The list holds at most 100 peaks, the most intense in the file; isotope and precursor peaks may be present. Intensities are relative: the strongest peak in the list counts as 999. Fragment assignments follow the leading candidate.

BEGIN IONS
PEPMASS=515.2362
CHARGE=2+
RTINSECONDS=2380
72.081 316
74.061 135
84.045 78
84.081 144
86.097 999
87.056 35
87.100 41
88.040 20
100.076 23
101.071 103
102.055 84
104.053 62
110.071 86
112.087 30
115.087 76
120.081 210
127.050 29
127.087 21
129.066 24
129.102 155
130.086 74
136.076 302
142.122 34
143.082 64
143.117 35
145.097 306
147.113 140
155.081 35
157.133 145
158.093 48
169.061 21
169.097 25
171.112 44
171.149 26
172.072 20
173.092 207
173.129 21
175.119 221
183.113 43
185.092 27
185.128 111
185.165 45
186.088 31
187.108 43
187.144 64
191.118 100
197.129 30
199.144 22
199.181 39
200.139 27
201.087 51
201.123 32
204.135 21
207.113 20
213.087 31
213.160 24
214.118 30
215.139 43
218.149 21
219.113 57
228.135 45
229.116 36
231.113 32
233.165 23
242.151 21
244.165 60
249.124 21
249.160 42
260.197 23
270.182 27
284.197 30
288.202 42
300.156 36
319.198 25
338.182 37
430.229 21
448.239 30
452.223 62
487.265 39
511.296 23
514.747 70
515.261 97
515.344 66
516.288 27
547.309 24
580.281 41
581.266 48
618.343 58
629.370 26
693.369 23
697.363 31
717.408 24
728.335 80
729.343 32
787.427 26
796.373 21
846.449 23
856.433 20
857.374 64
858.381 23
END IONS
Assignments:
a2 145.097
imm(Y) 136.076
y1 175.119
imm(F) 120.081
b2 173.092
a1 74.061
imm(E) 102.055
y5 728.335
imm(E-18) 84.045
y6 857.374
y3 452.223
y1-17 158.093
y4 581.266
y2 338.182
imm(N) 87.056
b2-18 155.081
y5 iso1 729.343
imm(R-17) 112.087
y6 iso1 858.381
Suggested sequence: TAEFENYR [confident, 99%]
Mods: none
Elemental formula: C45H64N12O16
Calculated monoisotopic mass: 1028.4563 Da
Explained intensity: 30%
Bonds covered: 6 of 7
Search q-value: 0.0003

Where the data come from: The sample: organism: human gut metagenome; material: feces. Cleaved with trypsin. MS/MS acquired on Q Exactive HF.